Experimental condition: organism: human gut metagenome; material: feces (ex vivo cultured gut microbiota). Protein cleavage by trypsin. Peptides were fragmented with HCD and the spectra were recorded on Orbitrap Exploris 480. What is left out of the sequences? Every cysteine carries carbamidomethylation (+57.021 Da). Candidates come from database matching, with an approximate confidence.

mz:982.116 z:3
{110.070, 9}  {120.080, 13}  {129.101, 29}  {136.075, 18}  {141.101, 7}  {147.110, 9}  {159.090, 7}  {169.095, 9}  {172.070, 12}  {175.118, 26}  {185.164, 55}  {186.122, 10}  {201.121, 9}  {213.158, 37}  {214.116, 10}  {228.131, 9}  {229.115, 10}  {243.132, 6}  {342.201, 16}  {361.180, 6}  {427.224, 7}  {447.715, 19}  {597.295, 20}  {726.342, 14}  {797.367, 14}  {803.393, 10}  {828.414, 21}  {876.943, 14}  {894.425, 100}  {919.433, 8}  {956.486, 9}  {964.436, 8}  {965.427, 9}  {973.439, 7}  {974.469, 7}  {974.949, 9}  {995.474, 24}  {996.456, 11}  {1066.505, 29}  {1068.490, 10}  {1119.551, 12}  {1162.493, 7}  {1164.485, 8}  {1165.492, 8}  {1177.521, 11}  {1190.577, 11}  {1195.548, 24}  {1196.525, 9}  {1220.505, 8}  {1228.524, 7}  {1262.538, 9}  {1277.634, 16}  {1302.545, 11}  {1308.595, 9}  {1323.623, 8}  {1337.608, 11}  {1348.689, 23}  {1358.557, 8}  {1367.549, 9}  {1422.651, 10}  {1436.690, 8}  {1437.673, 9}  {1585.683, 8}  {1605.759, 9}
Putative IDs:
  LVEFQEETDHMYNLEATPAEGTTYR (confidence 0.99)
Share of listed intensity explained: 54%; Bonds covered: 12 of 24; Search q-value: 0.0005
Explained peaks: 110.070: imm H, 120.080: imm F, 136.075: imm Y, 141.101: internal PA-CO, 169.095: internal PA, 175.118: y1, 185.164: a2, 201.121: internal VE-CO, 213.158: b2, 228.131: internal NL, 229.115: internal VE, 243.132: internal LE, 342.201: b3, 447.715: y8^2, 597.295: y5, 726.342: y6, 797.367: y7, 894.425: y8, 995.474: y9, 1066.505: y10, 1164.485: y20^2, 1165.492: b20-H2O^2, 1195.548: y11, 1228.524: b10